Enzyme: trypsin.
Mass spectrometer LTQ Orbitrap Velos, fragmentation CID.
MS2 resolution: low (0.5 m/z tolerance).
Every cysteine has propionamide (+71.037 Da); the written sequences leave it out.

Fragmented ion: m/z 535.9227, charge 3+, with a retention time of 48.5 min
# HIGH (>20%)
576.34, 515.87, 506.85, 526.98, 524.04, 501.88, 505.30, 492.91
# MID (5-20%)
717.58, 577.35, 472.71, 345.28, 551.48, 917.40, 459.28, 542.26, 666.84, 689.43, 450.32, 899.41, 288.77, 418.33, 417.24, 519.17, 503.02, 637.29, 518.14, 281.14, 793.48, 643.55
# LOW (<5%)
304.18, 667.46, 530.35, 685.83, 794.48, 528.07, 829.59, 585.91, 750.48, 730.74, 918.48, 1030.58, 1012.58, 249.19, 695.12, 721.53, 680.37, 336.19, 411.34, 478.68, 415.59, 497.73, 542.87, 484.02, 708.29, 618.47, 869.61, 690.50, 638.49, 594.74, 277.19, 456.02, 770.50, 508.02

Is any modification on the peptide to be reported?
Nope.

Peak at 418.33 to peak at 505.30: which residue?
Observed difference: 86.97. Matching residue: serine (S). Residue mass: 87.03.

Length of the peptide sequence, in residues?
Residue count: 15.

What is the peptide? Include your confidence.
#1 GDTPHFDFIASEAAK (prob. 99%)

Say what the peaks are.
y7++ = 345.28, y4 = 418.33, b8-H2O++ = 450.32, b8++ = 459.28, y5 = 505.30, b9-H2O++ = 506.85, b9++ = 515.87, b10-H2O++ = 542.26, b10++ = 551.48, y6 = 576.34, y6 M+1 = 577.35, y11++ = 618.47, b6-H2O = 637.29, b6-H2O M+1 = 638.49, y12++ = 666.84, y7 = 689.43, y7 M+1 = 690.50, y13++ = 717.58, b8-H2O = 899.41, b8 = 917.40, b8 M+1 = 918.48, b9 = 1030.58

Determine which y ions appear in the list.
y4, y5, y6, y7, y11, y12 and y13.